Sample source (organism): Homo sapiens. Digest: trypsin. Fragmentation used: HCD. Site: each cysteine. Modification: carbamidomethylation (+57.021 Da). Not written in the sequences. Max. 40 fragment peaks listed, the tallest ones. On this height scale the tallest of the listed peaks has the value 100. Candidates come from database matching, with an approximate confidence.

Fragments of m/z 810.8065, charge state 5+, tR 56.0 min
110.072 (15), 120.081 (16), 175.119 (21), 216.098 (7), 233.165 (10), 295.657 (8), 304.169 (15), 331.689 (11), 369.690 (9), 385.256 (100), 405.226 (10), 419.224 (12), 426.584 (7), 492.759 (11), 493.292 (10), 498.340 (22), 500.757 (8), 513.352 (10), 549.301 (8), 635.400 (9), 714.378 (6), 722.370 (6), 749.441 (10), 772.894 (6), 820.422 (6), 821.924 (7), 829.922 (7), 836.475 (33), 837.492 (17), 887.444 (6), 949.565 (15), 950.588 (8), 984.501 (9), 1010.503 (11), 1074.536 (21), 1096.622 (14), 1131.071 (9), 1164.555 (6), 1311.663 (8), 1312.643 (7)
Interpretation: KNLHNMVFIVDPAHETTAELMNTAEM[Oxidation]FLSNHIPLR
Match probability: 70%
Lower-ranked matches: KNLHNMVFIVDPAHETTAELM[Oxidation]NTAEMFLSNHIPLR - 30%
Localization is not certain.
Source protein: UDP-glucose:glycoprotein glucosyltransferase 1 (UGGT1, Q9NYU2)
Protein's organism: Homo sapiens
Measured neutral mass: 4048.996 Da
Labelled peaks under the best match:
110.072 → immonium H
120.081 → immonium F
175.119 → y(1)
216.098 → int NT
295.657 → b(5)-NH3 2+
304.169 → b(5) 2+
369.690 → b(6) 2+
385.256 → y(3)
419.224 → b(7) 2+
492.759 → b(8) 2+
493.292 → b(4)
498.340 → y(4)
549.301 → b(9) 2+
635.400 → y(5)
722.370 → y(12) 2+
749.441 → y(6)
772.894 → y(13) 2+
820.422 → b(7)-NH3
829.922 → y(14) 2+
836.475 → y(7)
949.565 → y(8)
984.501 → b(8)
1074.536 → b(19) 2+
1096.622 → y(9)
1131.071 → b(20) 2+
1312.643 → y(23)-H2O 2+